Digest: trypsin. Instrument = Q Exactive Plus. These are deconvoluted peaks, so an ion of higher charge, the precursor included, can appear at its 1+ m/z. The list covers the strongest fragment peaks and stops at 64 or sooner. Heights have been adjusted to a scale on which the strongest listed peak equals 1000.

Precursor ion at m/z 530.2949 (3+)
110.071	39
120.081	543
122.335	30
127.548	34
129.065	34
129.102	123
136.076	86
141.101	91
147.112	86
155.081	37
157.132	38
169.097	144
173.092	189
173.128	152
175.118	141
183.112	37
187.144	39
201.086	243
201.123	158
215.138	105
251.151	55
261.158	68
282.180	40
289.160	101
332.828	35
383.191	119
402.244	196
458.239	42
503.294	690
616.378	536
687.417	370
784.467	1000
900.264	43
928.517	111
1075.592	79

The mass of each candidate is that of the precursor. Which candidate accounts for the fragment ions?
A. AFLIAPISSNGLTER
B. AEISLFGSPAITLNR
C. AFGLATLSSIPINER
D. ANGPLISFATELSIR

B, peptide AEISLFGSPAITLNR. In terms of matched b and y ions, the counts are 1 for A, 10 for B, 2 for C and 1 for D.

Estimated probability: 0.99
Peak assignments:
120.081,immonium F
141.101,internal PA-CO
169.097,internal PA
173.092,a2
173.128,internal IS-CO
175.118,y1
183.112,internal IS-H2O
187.144,internal IT-CO
201.086,b2
201.123,internal IS
215.138,internal IT
261.158,internal LF
282.180,internal PAI
289.160,y2
383.191,b4-H2O
402.244,y3
503.294,y4
616.378,y5
687.417,y6
784.467,y7
928.517,y9
1075.592,y10